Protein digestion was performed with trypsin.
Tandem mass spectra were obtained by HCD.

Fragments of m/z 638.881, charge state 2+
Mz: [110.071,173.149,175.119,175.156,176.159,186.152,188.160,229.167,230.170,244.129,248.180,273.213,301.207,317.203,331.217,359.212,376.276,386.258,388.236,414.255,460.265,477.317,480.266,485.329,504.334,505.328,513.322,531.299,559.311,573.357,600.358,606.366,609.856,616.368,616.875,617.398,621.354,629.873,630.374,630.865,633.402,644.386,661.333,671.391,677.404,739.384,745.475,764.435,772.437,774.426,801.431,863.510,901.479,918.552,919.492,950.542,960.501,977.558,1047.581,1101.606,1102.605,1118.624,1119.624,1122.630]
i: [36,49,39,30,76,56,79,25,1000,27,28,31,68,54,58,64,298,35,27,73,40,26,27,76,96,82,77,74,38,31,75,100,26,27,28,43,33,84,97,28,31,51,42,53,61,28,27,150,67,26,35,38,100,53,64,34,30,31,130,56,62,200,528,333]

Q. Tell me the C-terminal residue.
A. Lysine [K].

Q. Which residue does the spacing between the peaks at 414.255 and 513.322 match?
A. A difference of 99.067 is observed; it matches valine (V), residue mass 99.068.

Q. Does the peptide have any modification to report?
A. Yes, a TMT 6/10/11-plex tag on the N-terminus and a TMT 6/10/11-plex tag on K8.

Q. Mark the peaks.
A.
  376.276 y1
  606.366 y3
  677.404 y4
  764.435 y5
  863.510 y6
  950.542 y7
  414.255 b2
  513.322 b3
  600.358 b4
  671.391 b5
  772.437 b6
  901.479 b7
  386.258 a2
  485.329 a3
  629.873 parent-H2O++
  630.374 parent-NH3++
  230.170 cleaved tag

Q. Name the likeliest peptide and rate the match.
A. (tmt)-PSVSATEK(tmt) (prob. 0.99)

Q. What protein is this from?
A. RNA-binding protein 26 (RBM26, Q5T8P6, Homo sapiens), residues 679 to 686 (other genes whose proteins hold it: 1).

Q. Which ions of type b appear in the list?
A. b2, b3, b4, b5, b6 and b7.